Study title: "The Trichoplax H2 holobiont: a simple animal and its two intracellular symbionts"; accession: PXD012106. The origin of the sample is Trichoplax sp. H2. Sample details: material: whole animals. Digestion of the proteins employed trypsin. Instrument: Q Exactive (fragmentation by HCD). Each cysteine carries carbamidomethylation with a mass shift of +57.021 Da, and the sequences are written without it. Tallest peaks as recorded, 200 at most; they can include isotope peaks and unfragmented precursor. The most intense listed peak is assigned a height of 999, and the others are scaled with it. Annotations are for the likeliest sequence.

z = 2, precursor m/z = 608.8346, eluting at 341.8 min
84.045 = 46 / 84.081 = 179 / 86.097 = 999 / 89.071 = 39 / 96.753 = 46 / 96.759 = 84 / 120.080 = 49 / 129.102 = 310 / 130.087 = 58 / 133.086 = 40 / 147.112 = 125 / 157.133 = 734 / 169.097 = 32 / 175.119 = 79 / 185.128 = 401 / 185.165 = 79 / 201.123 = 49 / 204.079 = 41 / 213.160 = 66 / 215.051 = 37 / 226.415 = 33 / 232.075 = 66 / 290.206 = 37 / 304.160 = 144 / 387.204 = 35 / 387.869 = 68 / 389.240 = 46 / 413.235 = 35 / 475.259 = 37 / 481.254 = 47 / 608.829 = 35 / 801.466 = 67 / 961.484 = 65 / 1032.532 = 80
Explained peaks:
| m/z | ion |
|---|---|
| 84.05 | imm(E-18) |
| 84.08 | imm(K-17) |
| 86.10 | imm(L/I) |
| 129.10 | y1-18 |
| 130.09 | y1-17 |
| 147.11 | y1 |
| 157.13 | a2 |
| 185.13 | b2 |
| 204.08 | int(AC-28) |
| 232.08 | int(AC) |
| 389.24 | y3 |
| 413.24 | int(ADLL) |
| 481.25 | y8^2 |
| 608.83 | precursor^2 |
| 801.47 | y7 |
| 961.48 | y8 |
| 1032.53 | y9 |
Best candidate: AIACADLLIEK
Conf.: 99%
PTMs: only the fixed ones
Molecular formula: C53H93N13O17S
Calculated mass: 1215.6533 Da
Intensity explained: 78%
Cleavages seen: 5 of 10
Protein: 26S proteasome regulatory subunit RPN3 (TRIADDRAFT_53909, B3RMD4)
Residues: 149-159
Residues the ladder does not order: A1-I2, A5-L8, I9-E10